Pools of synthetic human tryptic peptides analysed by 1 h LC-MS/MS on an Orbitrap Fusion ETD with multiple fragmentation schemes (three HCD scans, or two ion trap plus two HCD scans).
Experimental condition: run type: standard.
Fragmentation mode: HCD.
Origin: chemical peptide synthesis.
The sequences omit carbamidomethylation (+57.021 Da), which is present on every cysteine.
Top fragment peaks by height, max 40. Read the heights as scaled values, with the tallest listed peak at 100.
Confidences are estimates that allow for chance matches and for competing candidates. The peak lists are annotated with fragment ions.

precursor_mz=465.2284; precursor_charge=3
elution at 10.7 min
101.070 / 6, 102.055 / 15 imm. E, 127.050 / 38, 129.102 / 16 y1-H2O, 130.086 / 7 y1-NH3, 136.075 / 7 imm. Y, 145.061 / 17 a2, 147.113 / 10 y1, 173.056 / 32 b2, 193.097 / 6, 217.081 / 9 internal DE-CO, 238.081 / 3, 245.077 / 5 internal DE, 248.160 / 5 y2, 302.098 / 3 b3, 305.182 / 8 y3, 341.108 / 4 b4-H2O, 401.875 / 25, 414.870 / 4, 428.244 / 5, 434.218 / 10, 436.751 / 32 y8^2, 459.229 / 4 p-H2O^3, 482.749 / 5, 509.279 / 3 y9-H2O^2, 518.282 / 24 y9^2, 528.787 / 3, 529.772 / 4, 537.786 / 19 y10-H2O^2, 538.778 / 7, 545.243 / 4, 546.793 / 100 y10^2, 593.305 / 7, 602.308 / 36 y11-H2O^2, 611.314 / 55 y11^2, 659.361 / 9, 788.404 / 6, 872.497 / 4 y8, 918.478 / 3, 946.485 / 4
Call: GDEGYGRPKEGTK - 99%
Mods: none; Monoisotopic mass: 1392.6634 Da; Error: +0.0 ppm; Matched intensity: 73%; Observed mass: 1392.663 Da